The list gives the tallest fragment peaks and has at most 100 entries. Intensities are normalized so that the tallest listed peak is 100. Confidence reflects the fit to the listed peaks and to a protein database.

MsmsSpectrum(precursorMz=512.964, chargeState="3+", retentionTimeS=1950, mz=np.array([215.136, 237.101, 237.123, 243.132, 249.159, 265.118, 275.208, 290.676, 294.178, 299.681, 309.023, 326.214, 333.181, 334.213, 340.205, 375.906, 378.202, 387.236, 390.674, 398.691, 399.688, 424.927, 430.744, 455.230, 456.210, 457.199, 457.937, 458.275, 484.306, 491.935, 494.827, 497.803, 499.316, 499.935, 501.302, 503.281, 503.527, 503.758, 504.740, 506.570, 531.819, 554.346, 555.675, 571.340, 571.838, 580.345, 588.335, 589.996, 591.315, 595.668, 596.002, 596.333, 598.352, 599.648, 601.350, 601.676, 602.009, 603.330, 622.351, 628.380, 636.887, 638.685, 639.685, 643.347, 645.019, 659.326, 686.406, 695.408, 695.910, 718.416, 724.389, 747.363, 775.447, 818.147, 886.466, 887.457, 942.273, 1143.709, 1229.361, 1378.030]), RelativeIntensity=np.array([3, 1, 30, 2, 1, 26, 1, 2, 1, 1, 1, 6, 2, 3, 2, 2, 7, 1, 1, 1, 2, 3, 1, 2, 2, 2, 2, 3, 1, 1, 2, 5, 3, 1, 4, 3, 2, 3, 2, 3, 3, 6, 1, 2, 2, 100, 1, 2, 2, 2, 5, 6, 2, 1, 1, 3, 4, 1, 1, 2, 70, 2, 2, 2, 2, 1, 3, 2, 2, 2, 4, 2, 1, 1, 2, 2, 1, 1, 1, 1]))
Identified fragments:
294.178  y2 +KF
326.214  y5^2 +TKK
531.819  y9^2
580.345  y10^2 +P
636.887  y11^2 +I
424.927  y11^3
718.416  y12^2 +Y
265.118  b2 +TY
378.202  b3 +I
886.466  b8
622.351  b11^2 +TKK
686.406  b12^2 +K
571.340  y10-18^2
628.380  y11-17^2
237.123  a2
571.838  y10-18^2+i
Proposed sequence: TYIPPKGETKKKF [99%]
Molecular formula: C73H117N17O19; Explained intensity: 66%; Cleavages seen: 7 of 12

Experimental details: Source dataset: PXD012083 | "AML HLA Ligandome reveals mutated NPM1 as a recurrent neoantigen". Sample organism: Homo sapiens. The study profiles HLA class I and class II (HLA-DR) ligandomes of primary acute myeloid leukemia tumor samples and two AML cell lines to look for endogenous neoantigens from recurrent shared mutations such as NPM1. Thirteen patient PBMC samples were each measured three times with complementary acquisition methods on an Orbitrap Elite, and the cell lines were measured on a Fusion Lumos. Sample details: material: peripheral blood mononuclear cells; clinical group: acute myeloid leukemia; extract: HLA-bound peptides (immunoprecipitation). Proteolytic digestion was not part of the sample preparation. The data were collected using CID fragmentation.